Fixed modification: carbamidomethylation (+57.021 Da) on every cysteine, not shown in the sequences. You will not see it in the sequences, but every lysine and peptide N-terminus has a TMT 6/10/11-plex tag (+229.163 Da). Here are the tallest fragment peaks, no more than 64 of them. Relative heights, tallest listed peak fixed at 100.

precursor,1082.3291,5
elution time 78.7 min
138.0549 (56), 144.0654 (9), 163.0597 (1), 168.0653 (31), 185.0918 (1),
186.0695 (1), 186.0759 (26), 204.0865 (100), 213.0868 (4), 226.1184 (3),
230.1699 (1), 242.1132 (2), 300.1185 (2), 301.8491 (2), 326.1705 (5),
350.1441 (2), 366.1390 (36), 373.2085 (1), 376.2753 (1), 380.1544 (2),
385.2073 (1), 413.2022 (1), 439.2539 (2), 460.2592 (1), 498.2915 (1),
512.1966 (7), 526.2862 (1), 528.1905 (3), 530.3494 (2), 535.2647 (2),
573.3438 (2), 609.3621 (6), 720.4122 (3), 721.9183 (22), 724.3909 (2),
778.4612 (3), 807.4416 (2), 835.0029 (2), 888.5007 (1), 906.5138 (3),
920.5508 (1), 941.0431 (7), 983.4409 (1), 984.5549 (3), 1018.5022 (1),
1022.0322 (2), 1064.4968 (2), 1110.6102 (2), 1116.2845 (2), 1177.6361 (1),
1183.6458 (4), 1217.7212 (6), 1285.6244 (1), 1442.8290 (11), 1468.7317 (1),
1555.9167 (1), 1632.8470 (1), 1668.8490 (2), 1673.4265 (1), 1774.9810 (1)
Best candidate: TELFSVNGTSLSPDILPQPTVAYRPGK, glycosylated (about 2061 Da of glycan, composition uncertain), taking the precursor as the M+1 isotope peak
P(correct): 90%
Also possible: none in contention
Observed mass: 5406.609 Da
Peak identities:
204.09 oxonium HexNAc
138.05 oxonium HexNAc fragment
366.14 oxonium HexHexNAc
168.07 oxonium HexNAc-2H2O
186.08 oxonium HexNAc-H2O
721.92 y11(2+)
1442.83 y11
144.07 oxonium HexNAc fragment
512.20 oxonium HexHexNAcFuc
941.04 y15(2+)
609.36 y9(2+)
1217.72 y9
326.17 internal PDI
1183.65 Y1(3+)
213.09 internal PD
778.46 y12(2+)
906.51 b6
720.41 b4
226.12 internal PQ
984.55 y16(2+)
528.19 oxonium Hex2HexNAc
530.35 y3
807.44 b5
835.00 y13(2+)
573.34 b3
439.25 internal PDIL
300.12 internal SPD
460.26 b2
230.17 cleaved tag
920.55 y6
888.50 b6-H2O
413.20 internal LSPD
1555.92 y12
1673.43 Y0(2+)
185.09 internal SP
376.28 y1
385.21 internal SLSP

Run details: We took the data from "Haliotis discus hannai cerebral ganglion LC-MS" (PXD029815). The sample was obtained from Haliotis discus hannai. Sample details: run type: fraction series; material: cerebral ganglion; time of day: 00:00 (group D) and 12:00 (group L) mixed in TMT set. Peptides were produced with trypsin as the protease. MS/MS on LTQ FT, fragmentation by HCD.